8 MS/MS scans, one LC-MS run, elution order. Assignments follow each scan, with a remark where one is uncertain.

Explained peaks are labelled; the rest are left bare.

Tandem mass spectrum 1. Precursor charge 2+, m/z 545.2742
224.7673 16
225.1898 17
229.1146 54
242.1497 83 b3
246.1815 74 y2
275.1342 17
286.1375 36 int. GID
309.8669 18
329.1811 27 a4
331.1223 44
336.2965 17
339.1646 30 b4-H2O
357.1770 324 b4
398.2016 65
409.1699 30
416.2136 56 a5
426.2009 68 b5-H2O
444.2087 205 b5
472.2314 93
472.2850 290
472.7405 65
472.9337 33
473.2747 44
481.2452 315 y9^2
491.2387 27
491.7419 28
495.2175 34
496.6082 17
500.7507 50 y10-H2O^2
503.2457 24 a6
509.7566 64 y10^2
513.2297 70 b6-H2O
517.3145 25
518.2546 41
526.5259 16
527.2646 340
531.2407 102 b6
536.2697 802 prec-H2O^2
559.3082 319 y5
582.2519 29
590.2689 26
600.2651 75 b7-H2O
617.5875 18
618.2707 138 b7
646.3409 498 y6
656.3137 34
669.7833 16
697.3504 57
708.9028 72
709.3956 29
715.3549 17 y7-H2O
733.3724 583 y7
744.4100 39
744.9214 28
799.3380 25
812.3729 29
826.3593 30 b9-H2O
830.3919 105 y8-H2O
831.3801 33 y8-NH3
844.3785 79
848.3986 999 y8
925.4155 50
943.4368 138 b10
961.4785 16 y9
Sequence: AGIDSSSPEVK
Match confidence: 0.99
Other possibilities: none close
Error: -1.0 ppm | Backbone bonds with an ion: 9 of 10 | Organism: Homo sapiens | Order taken from the database: P8-E9

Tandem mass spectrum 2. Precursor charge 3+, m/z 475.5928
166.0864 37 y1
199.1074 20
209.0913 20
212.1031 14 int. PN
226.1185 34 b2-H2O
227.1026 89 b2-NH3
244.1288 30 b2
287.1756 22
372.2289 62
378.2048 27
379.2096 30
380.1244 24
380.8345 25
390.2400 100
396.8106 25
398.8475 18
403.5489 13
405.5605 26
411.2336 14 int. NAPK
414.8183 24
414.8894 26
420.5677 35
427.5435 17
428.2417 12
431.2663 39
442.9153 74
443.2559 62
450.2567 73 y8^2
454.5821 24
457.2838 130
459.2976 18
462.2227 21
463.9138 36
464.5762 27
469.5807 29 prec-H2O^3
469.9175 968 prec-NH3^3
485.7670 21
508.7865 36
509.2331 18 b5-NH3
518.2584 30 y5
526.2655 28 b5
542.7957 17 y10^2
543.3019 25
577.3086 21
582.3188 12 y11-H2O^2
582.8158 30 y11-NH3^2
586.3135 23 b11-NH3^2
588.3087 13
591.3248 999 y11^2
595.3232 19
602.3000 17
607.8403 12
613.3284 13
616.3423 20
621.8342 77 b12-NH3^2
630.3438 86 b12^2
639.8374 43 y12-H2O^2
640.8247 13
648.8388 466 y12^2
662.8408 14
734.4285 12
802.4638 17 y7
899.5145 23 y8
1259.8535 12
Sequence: KDPNAPKRPPSAF
Match confidence: 0.99
Other possibilities: none close
Error: -0.4 ppm | Backbone bonds with an ion: 7 of 12 | Order taken from the database: N4-A5, K7-R8, P9-A12

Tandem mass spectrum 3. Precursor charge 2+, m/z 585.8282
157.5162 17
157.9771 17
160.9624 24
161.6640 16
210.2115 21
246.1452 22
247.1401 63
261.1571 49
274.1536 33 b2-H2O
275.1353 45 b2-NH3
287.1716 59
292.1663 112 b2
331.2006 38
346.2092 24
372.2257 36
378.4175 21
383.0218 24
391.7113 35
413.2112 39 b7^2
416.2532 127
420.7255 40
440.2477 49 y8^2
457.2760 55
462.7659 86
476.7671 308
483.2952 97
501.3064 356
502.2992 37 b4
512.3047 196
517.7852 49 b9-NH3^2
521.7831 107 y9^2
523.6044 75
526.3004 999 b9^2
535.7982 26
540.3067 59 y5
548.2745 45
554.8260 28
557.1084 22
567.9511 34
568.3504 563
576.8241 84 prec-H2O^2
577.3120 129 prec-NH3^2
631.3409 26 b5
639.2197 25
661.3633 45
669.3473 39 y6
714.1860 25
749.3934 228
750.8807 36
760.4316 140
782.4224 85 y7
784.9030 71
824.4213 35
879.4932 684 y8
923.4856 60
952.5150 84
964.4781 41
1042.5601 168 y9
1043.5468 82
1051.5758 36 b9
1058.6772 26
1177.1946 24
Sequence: KYPIEHGIIT
Match confidence: 0.90
Other possibilities: none close
Error: -2.2 ppm | Backbone bonds with an ion: 7 of 9 | Order taken from the database: H6-G7

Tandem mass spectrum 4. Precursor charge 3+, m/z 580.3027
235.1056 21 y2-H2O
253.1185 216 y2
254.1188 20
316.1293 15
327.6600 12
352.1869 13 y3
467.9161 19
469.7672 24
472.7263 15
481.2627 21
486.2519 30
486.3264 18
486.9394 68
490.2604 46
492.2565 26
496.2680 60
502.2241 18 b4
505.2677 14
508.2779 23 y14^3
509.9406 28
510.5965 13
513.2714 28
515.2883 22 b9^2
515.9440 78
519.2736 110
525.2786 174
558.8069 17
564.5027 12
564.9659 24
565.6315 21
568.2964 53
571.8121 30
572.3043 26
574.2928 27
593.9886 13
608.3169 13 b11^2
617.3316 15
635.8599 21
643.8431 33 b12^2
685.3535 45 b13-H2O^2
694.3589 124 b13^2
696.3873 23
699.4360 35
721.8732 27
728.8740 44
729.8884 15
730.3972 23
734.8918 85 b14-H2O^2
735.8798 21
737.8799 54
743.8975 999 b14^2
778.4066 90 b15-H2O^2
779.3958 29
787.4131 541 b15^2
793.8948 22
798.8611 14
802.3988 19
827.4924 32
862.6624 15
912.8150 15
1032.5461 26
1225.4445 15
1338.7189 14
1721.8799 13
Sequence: TDRETGKLKGEATVSF
Match confidence: 0.90
Other possibilities: none close
Error: -2.0 ppm | Backbone bonds with an ion: 8 of 15 | Organism: Homo sapiens | Order taken from the database: T1-D2, R3-E4, T5-K9, G10-E11

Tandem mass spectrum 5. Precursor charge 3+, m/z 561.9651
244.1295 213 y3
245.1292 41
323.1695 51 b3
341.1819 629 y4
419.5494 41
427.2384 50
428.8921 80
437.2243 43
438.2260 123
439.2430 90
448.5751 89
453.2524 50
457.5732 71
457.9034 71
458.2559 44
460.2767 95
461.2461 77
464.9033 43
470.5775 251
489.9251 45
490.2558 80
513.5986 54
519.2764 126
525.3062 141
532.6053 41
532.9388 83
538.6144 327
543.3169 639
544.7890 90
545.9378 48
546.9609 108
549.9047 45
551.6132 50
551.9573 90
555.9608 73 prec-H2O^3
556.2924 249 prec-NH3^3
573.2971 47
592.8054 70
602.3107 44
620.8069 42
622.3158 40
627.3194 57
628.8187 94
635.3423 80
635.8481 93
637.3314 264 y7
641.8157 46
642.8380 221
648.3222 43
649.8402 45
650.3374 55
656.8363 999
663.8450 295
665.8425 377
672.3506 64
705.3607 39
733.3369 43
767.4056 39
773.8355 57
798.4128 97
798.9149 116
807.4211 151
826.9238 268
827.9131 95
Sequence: PQPPPPPPPAAAQPPPGA
Match confidence: 0.90
Other possibilities: none close
Error: -2.7 ppm | Backbone bonds with an ion: 4 of 17 | Organism: Homo sapiens | Order taken from the database: P1-P3, P4-A11, A12-P14, P16-A18

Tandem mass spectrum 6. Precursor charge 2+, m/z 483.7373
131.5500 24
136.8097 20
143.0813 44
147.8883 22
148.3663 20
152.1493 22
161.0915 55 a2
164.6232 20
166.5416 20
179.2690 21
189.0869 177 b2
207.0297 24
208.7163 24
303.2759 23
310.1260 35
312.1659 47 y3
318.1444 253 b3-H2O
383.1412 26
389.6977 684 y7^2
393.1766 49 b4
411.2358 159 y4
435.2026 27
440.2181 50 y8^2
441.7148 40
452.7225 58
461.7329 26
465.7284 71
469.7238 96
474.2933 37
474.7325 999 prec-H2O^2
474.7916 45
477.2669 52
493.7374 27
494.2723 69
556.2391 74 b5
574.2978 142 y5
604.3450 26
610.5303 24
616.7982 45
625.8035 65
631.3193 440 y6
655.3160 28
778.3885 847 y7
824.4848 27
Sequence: STFGYVHGV
Match confidence: 0.99
Other possibilities: none close
Error: -0.7 ppm | Backbone bonds with an ion: 6 of 8 | Organism: Homo sapiens | Order taken from the database: H7-V9

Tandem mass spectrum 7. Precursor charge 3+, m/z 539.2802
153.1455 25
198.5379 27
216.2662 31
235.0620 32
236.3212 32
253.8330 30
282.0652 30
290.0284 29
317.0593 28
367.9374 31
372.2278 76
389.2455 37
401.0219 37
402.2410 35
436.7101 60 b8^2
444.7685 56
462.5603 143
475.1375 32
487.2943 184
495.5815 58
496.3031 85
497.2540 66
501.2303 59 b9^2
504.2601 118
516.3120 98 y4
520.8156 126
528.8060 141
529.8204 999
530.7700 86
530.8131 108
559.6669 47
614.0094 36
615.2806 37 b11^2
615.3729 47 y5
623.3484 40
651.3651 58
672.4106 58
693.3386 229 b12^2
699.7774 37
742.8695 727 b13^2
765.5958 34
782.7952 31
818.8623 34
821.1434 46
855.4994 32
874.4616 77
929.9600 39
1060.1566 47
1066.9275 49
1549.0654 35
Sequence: RAGELTEDEVERVI
Match confidence: 0.90
Other possibilities: none close
Error: -1.6 ppm | Backbone bonds with an ion: 6 of 13 | Organism: Homo sapiens | Order taken from the database: R1-D8

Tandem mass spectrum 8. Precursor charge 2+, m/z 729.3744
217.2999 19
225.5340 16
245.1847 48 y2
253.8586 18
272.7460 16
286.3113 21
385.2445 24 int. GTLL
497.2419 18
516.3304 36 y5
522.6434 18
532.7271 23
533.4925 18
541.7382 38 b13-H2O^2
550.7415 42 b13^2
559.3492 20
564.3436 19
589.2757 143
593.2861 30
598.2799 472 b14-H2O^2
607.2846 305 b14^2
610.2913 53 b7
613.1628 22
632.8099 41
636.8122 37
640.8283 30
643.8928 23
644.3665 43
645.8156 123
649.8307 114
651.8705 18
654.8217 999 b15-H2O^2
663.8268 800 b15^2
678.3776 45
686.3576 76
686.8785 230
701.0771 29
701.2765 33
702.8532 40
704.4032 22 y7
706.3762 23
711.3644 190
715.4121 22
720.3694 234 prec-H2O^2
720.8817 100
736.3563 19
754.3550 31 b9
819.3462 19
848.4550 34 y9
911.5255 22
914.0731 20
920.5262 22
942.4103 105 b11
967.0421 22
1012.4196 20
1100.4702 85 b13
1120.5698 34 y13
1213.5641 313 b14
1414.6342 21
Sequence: HSLGGGTGSGMGTLLI
Match confidence: 0.45
Other possibilities: HSLGGGTGSGMGTLLL 0.45

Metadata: The sample was sourced from Homo sapiens. Digestion protocol: none (no protease). Fragmented using CID.